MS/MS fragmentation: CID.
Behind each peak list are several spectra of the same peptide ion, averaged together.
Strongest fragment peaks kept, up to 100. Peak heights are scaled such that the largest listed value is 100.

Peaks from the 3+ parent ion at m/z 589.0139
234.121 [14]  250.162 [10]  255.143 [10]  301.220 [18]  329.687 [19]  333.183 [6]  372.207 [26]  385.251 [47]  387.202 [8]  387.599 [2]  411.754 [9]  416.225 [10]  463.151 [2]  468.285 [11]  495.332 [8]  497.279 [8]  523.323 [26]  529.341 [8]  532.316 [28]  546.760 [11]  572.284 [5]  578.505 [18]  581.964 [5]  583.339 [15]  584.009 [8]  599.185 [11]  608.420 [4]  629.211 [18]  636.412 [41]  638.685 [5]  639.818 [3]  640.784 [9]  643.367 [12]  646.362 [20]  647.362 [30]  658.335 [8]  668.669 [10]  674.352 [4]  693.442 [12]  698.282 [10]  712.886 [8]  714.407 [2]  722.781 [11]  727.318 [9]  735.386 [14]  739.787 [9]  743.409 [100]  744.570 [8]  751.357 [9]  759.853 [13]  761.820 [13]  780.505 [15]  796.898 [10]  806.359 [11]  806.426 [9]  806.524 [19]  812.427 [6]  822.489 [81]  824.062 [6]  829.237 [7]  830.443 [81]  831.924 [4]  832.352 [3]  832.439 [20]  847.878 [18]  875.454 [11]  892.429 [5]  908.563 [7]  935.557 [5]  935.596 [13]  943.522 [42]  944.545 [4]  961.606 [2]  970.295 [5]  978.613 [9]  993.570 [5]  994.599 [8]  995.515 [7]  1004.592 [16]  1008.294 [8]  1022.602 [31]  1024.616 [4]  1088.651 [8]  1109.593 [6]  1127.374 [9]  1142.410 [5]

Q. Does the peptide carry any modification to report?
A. No, there is none to report.

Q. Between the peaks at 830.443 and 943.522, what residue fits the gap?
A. Peak-to-peak difference 113.079; matches leucine or isoleucine (L/I), residue mass 113.084.

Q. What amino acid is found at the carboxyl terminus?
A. R (arginine).

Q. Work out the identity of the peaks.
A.
m/z 385.251: y3
m/z 532.316: y4
m/z 646.362: y5
m/z 743.409: y6
m/z 372.207: y6^2
m/z 830.443: y7
m/z 943.522: y8
m/z 523.323: b5
m/z 636.412: b6
m/z 822.489: b7
m/z 411.754: b7^2
m/z 935.557: b8
m/z 468.285: b8^2
m/z 1022.602: b9
m/z 812.427: y7-H2O
m/z 1004.592: b9-H2O
m/z 495.332: a5
m/z 608.420: a6
m/z 994.599: a9
m/z 583.339: parent-NH3^3
m/z 387.202: WLS internal

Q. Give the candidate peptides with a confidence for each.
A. GLRPVLWLSPNFPLR
Confidence: very strong
Runners-up: none in contention

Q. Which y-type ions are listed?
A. y3, y4, y5, y6, y7 and y8.

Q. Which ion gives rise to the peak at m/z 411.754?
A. What appears at m/z 411.754 is b7^2, namely the first 7 residues (GLRPVLW), charge 2+.

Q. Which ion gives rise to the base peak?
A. The m/z 743.409 peak is y6, meaning the last 6 residues (PNFPLR), charge 1+.

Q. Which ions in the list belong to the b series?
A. b5, b6, b7, b8 and b9.